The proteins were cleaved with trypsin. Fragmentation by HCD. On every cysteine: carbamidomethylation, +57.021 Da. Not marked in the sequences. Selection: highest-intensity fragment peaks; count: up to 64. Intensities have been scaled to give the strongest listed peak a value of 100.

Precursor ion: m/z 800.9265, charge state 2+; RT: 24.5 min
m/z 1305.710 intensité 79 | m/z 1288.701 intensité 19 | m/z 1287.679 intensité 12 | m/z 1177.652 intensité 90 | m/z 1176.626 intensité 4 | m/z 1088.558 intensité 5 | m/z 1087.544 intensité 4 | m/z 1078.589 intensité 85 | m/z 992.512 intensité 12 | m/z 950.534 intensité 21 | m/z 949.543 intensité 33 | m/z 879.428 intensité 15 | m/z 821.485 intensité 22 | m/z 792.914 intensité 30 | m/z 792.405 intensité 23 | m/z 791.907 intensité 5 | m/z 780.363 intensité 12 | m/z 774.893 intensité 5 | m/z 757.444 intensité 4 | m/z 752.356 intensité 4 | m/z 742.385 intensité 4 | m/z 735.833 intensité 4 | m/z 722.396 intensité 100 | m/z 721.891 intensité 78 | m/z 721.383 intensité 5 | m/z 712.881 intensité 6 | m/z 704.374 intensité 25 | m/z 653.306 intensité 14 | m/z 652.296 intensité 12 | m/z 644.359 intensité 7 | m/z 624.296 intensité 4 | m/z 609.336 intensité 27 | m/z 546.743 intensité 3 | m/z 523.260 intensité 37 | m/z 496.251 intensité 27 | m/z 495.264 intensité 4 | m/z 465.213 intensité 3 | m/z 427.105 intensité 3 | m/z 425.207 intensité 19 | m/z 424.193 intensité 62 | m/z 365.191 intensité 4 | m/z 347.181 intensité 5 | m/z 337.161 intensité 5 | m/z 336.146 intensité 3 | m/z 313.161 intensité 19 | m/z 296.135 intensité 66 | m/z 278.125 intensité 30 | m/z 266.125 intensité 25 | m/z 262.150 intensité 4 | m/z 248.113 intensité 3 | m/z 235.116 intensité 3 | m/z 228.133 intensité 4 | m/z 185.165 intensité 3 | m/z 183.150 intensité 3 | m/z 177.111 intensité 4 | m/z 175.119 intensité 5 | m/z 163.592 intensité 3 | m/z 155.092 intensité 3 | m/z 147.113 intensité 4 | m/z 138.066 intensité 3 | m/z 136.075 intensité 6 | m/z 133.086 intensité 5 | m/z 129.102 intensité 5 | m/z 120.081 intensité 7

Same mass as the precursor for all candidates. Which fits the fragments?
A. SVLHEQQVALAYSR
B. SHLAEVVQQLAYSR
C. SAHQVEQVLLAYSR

The answer is C. Compare the matched b and y ions: 7 for A, 7 for B and 18 for C.

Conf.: 99%
Marked peaks: y1 = 175.119, y2 = 262.150, y4 = 496.251, y5 = 609.336, y7 = 821.485, y8 = 949.543, y9 = 1078.589, y10 = 1177.652, y11 = 1305.710, y12(2+) = 721.891, b3 = 296.135, b4 = 424.193, b5 = 523.260, b6 = 652.296, b7 = 780.363, b8 = 879.428, b9 = 992.512, b11 = 1176.626, y11-H2O(2+) = 644.359, y12-H2O(2+) = 712.881, b3-H2O = 278.125, a5 = 495.264, prec-NH3(2+) = 792.405, internal QV = 228.133, internal HQ = 266.125, internal AHQ = 337.161, internal HQV = 365.191, imm Y = 136.075, y12(2+) M+1 = 722.396